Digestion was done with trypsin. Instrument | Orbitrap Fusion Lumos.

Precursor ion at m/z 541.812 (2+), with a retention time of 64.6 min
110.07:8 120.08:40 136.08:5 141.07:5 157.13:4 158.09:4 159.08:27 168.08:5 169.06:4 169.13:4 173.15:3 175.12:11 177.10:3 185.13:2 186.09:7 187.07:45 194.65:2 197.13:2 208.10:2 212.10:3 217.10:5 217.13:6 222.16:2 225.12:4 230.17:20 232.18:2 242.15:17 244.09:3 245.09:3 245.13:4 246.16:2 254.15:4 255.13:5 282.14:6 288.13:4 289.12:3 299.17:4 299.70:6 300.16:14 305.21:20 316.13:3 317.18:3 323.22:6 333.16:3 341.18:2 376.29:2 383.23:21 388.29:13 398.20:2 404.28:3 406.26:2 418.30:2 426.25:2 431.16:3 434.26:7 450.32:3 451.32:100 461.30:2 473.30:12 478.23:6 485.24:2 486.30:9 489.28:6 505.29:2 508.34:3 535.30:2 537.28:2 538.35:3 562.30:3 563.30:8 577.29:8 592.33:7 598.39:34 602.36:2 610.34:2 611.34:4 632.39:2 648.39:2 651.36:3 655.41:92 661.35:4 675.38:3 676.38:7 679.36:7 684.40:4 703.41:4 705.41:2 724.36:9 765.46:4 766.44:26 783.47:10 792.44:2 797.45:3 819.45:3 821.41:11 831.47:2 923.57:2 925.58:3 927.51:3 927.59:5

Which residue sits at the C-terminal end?
Lysine (K)

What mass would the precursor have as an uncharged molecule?
1081.609 Da, the result of (m/z minus 1.00728) times 2.

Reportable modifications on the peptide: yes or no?
Yes, this peptide carries a TMTpro tag on K7.

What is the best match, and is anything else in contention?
{"DALQGFK[TMTpro]": "very likely"}

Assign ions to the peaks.
120.08 = immonium F, 157.13 = internal AL-28, 158.09 = internal QG-28, 159.08 = a2, 169.06 = b2-18, 185.13 = internal AL, 186.09 = internal QG, 187.07 = b2, 242.15 = internal LQ, 282.14 = b3-18, 299.17 = internal LQG, 300.16 = b3, 305.21 = cleaved tag, 333.16 = internal QGF, 451.32 = y1, 485.24 = b5, 598.39 = y2, 655.41 = y3, 765.46 = y4-18, 766.44 = y4-17, 783.47 = y4

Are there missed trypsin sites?
No.

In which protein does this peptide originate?
U1 small nuclear ribonucleoprotein A (Snrpa, Q62189), residues 267 to 273; it is shared, with other genes numbering 1.

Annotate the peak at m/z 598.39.
m/z 598.39 represents y2, namely the last 2 residues (FK), charge 1+.